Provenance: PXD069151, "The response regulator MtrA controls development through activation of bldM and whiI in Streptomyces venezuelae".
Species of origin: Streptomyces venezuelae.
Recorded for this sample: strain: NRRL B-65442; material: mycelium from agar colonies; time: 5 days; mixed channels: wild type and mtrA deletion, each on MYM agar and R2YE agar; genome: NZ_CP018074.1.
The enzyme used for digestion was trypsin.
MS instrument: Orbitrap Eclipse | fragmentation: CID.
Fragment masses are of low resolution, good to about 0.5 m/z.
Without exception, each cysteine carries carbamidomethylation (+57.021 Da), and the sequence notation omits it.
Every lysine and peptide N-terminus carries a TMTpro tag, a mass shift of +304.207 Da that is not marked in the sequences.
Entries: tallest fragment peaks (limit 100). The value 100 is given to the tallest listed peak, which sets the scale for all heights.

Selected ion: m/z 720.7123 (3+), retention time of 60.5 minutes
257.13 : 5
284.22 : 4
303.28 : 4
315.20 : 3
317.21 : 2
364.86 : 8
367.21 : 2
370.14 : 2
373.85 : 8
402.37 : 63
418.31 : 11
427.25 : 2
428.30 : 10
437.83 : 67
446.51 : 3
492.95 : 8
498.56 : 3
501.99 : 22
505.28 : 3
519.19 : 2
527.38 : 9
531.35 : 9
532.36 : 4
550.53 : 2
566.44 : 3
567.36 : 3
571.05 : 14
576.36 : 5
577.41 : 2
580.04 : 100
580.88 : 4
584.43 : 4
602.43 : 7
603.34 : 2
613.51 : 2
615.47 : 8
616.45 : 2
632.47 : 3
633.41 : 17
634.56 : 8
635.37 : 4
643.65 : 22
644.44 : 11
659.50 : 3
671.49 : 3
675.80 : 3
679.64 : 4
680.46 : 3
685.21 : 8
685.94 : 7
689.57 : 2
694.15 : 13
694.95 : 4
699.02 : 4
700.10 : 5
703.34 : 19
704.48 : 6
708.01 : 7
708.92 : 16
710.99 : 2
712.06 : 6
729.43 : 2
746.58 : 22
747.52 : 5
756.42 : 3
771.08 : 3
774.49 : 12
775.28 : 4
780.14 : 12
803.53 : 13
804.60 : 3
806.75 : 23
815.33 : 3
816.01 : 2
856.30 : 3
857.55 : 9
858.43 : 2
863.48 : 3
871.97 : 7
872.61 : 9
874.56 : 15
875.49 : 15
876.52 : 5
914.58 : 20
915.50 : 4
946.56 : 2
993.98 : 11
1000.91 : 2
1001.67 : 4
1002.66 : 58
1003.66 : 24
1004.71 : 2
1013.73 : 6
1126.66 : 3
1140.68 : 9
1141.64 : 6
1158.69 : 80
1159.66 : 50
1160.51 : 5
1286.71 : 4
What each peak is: y3 +GAR (303.28), y4 +D (418.31), y5 +L (531.35), y6 +A (602.43), y7 +T (703.34), y8 +A (774.49), y9 +T (875.49), y10 +A (946.56), y12 +PD (1158.69), y12^2+ (580.04), y13 +Q (1286.71), y15^2+ +GA (708.01), b2 +AE (505.28), b3 +A (576.36), b4 +G (633.41), b5 +L (746.58), b6 +G (803.53), b6^2+ (402.37), b7 +A (874.56), b7^2+ (437.83), b8 +Q (1002.66), b8^2+ (501.99), b11^2+ +PDA (643.65), b12^2+ +T (694.15), b14^2+ +AT (780.14), b19^2+ (993.98), y6-18 (584.43), y9-18 (857.55), y12-18^2+ (571.05), b4-18 (615.47), b15-18^2+ (806.75), y5 isotope (532.36), b3 isotope (577.41), y6 isotope (603.34), b4-18 isotope (616.45), b4 isotope (634.56), y7 isotope (704.48), b5 isotope (747.52), b6 isotope (804.60), y9-18 isotope (858.43), y9 isotope (876.52), b8 isotope (1003.66), y12 isotope (1159.66)
What it could be:
1. AEAGLGAQPDATATALDGAR, probability 0.99
Modified residues: only the fixed ones | Precursor error: +0.3 ppm | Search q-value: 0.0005 | Protein: 4-hydroxy-tetrahydrodipicolinate reductase (dapB, A0A5P2DS57) | Residues: 159-178 | Taxon: Streptomyces venezuelae | Measured neutral mass: 2159.115 Da